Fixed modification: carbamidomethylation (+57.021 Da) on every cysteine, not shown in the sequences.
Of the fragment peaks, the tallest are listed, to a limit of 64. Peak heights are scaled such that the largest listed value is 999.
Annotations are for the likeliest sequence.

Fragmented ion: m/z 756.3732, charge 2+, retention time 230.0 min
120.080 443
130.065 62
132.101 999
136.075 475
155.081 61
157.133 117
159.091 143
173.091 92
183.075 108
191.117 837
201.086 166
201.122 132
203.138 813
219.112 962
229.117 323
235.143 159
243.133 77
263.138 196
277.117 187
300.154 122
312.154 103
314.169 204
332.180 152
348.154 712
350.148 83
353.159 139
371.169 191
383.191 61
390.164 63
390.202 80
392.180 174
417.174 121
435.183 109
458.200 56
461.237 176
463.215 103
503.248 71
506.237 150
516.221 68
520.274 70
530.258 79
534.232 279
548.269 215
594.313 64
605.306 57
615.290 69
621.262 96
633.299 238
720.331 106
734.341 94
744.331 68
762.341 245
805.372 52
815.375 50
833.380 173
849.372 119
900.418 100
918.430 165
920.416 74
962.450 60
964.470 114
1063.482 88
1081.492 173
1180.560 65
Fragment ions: [(132.101, "y1 +L"), (203.138, "y2 +A"), (332.180, "y3 +E"), (594.313, "y5 +YV"), (964.470, "y8 +PSW"), (548.269, "b5"), (918.430, "b8 +PSW"), (1081.492, "b9 +Y"), (1180.560, "b10 +V"), (314.169, "y3-H2O"), (530.258, "b5-H2O"), (900.418, "b8-H2O"), (1063.482, "b9-H2O"), (520.274, "a5"), (300.154, "int. DLA"), (353.159, "int. PSW-H2O"), (371.169, "int. PSW"), (392.180, "int. YVE"), (463.215, "int. YVEA"), (534.232, "int. PSWY"), (633.299, "int. PSWYV"), (762.341, "int. PSWYVE"), (120.080, "imm F"), (136.075, "imm Y"), (159.091, "imm W")]
Call: TFDLAPSWYVEAL [95%]
PTMs: none
Share of listed intensity explained: 48%
Bond coverage: 6 of 12
Peptide ends: one end was not made by the enzyme

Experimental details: Experimental condition: organism: Synechococcus; treatment: cyanophage infection. Protease: trypsin. Instrument: Q Exactive (fragmentation by HCD).